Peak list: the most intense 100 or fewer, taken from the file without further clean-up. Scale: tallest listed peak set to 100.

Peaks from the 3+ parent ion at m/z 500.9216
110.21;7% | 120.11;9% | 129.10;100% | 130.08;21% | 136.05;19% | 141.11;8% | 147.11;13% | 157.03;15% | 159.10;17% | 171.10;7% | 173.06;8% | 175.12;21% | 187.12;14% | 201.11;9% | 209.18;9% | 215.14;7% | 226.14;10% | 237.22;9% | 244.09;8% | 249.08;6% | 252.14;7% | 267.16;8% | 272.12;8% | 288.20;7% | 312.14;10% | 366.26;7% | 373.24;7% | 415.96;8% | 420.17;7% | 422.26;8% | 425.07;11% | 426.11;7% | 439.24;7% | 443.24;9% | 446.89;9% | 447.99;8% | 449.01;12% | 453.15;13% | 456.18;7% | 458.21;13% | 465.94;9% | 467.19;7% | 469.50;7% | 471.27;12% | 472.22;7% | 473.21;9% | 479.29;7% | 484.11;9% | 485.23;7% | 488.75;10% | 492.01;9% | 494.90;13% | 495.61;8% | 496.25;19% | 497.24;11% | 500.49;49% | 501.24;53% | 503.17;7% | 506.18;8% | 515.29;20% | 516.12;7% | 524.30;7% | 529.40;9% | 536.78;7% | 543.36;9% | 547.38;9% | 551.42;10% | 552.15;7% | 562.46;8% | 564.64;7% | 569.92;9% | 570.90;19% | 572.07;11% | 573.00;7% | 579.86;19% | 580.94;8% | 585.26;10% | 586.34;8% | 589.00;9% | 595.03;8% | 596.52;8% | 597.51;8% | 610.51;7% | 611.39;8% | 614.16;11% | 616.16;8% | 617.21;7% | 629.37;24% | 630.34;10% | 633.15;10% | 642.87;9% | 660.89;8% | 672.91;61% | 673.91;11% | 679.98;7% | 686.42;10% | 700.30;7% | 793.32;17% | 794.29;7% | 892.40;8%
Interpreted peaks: 129.10 (a2) | 157.03 (b2 or y1-H2O) | 175.12 (y1) | 226.14 (b3-H2O) | 244.09 (b3) | 312.14 (y2) | 425.07 (y3) | 446.89 (y7++) | 496.25 (y4) | 503.17 (b9++) | 515.29 (y8++) | 579.86 (y9++) | 629.37 (y10++) | 633.15 (y5) | 672.91 (y11++) | 793.32 (y6) | 794.29 (y6 isotope) | 892.40 (y7)
Candidate peptides:
#1 GVSVEHVC[Carbamidomethyl]HAIHR (99%)
Mods: carbamidomethylation on C8
Error: +0.9 ppm
Intensity explained: 31%
Protein match: AT06125p (Dmel\CG6195, Q9VDV2)
Organism: Drosophila melanogaster
Neutral mass: 1499.743 Da

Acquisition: Species listed for the study: Drosophila melanogaster and Homo sapiens. The sample: strain: S2. Proteins were subjected to digestion with trypsin. Acquisition was done on Orbitrap Fusion. Fragment tolerance: 0.5 m/z.